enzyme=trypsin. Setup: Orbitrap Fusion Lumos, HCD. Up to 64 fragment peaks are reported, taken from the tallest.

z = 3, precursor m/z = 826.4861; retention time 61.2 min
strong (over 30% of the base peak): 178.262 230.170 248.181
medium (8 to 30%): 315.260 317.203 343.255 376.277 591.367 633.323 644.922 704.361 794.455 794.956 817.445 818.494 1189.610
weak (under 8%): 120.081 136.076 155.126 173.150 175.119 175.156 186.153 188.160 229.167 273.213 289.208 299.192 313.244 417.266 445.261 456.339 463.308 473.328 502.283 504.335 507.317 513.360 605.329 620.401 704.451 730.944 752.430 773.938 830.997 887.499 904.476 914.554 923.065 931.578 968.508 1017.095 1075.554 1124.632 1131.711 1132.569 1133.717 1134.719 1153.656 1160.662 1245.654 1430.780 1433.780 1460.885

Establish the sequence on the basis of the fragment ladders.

Precursor neutral mass is 2476.436 Da (m/z 826.4861, charge state 3+).

y series, read from the C-terminus, starting from water plus a proton (19.018):
y1 376.277: +357.259 = K(+229.16)
y2 504.335: +128.058 = Q
y3 591.367: +87.032 = S
y4 704.451: +113.084 = L/I
y5 818.494: +114.043 = N
y6 931.578: +113.084 = L/I
y(n) 1460.885: +529.307 = residues left unassigned
Whole peptide (MH+) minus the last y ion: 1016.56 = residues left unassigned

Here is the b series, read from the N-terminus and starting from a proton (1.007):
b1 317.203: +316.196 = S with the terminal +229.16
b2 445.261: +128.058 = Q
b3 502.283: +57.022 = G
b4 633.323: +131.040 = M
b5 704.361: +71.038 = A
b6 817.445: +113.084 = L/I
b7 904.476: +87.031 = S
b(n) 1189.610: +285.134 = a gap, perhaps E + R, or V + W

Joining the ladders at b 904.476 and y 1460.885: 113.09 = L/I
Joining the ladders at b 1189.610 and y 1460.885: 172.04 = a gap, perhaps D + G
Joining the ladders at b 1189.610 and y 931.578: 357.26 = K(+229.16)

Result: (+229.16)-SQGMALSL[172.04 Da]K(+229.16)LNLSQK(+229.16), incomplete where a mass is shown. Leu and Ile weigh the same, so both are written L.

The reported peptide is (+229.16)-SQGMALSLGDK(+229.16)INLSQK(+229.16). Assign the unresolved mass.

Gap 172.04 -> GD (172.048)
Its calculated mass is 2476.429 Da, and the precursor gives 2476.436.

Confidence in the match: confident, 99%
Ion assignments: 376.277 y1 | 504.335 y2 | 591.367 y3 | 704.451 y4 | 818.494 y5 | 931.578 y6 | 644.922 y7++ | 1460.885 y9 | 730.944 y9++ | 830.997 y11++ | 923.065 y13++ | 1017.095 y15++ | 317.203 b1 | 445.261 b2 | 502.283 b3 | 633.323 b4 | 704.361 b5 | 817.445 b6 | 904.476 b7 | 1189.610 b10 | 773.938 b11++ | 887.499 b13++ | 914.554 y6-NH3 | 289.208 a1 | 417.266 a2 | 605.329 a4 | 230.170 cleaved tag